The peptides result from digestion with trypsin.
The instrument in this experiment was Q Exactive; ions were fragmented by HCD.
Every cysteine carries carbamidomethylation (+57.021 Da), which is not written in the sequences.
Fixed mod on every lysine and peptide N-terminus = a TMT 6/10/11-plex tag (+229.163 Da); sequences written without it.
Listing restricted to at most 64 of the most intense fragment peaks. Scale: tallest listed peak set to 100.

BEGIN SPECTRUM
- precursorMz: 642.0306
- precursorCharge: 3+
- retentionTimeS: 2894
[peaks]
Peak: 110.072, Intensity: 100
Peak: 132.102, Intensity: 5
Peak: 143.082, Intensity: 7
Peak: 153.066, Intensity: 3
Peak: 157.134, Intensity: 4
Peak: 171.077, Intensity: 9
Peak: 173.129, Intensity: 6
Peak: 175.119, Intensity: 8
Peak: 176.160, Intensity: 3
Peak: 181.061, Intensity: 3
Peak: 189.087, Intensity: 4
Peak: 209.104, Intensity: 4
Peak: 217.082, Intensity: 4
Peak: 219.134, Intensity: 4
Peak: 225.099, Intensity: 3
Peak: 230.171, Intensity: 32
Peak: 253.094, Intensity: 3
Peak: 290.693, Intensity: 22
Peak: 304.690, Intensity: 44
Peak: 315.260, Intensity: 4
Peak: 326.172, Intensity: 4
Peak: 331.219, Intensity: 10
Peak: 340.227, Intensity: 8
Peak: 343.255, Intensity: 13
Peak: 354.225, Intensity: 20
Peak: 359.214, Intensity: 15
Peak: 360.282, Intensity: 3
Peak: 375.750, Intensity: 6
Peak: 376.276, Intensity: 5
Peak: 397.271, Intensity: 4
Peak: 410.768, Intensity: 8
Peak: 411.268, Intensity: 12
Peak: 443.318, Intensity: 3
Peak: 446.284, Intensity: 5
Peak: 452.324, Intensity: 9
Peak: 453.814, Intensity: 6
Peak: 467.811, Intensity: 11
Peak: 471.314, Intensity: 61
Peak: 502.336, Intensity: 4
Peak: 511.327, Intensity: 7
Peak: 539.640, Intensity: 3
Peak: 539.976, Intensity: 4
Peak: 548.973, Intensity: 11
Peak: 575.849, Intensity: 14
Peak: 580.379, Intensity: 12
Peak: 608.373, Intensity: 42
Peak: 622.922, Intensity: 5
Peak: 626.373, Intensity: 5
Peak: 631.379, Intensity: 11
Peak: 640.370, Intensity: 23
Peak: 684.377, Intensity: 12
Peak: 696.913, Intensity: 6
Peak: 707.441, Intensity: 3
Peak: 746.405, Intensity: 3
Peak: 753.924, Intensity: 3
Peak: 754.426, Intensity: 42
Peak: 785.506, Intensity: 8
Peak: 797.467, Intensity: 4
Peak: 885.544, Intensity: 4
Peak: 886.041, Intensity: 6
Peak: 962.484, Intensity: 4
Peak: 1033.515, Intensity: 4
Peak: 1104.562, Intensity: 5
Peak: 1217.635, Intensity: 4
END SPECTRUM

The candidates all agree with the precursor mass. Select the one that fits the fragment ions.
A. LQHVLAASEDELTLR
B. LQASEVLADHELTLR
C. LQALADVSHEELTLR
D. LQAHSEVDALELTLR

A

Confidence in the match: 99%
Peak annotations: 110.072 (imm. H), 143.082 (internal AA), 175.119 (y1), 189.087 (internal SE-CO), 217.082 (internal SE), 230.171 (intact tag), 304.690 (b3(2+)), 315.260 (a1), 343.255 (b1), 354.225 (b4(2+)), 410.768 (b5(2+)), 443.318 (a2), 446.284 (b6(2+)), 471.314 (b2), 502.336 (y4), 580.379 (a3), 608.373 (b3), 631.379 (y5), 707.441 (b4), 746.405 (y6), 962.484 (y8), 1033.515 (y9), 1104.562 (y10), 1217.635 (y11)